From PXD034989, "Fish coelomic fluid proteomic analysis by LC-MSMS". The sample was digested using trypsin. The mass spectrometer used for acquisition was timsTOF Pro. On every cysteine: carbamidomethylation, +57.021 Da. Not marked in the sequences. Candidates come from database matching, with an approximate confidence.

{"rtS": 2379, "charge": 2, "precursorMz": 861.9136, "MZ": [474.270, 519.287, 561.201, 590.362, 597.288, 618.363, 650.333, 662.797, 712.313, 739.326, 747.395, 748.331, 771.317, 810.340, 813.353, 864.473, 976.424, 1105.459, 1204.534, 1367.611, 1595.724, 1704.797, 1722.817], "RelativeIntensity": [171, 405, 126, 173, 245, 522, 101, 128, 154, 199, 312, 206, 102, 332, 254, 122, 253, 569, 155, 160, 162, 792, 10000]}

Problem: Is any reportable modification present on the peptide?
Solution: None.

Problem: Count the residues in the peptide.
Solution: Peptide length = 14 residues.

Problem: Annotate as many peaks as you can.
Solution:
597.288  y5
712.313  y6
813.353  y7
976.424  y8
1105.459  y9
1204.534  y10
1367.611  y11
748.331  y12^2+
519.287  b4
618.363  b5
747.395  b6
739.326  y12-H2O^2+
662.797  b11-H2O^2+
590.362  a5
1722.817  p

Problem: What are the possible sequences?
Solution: KVQYVEYTDDTFSK (99%)

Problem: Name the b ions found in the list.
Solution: b4, b5 and b6.

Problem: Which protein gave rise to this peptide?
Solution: ferroxidase (cp, A0A6P6J1W4, Carassius auratus), residues 423 to 436; number of other genes with the same peptide: 16.

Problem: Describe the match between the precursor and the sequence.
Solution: Compared with the calculated m/z (861.9147), the error amounts to -1.3 ppm.

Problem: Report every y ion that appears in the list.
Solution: y5, y6, y7, y8, y9, y10, y11 and y12.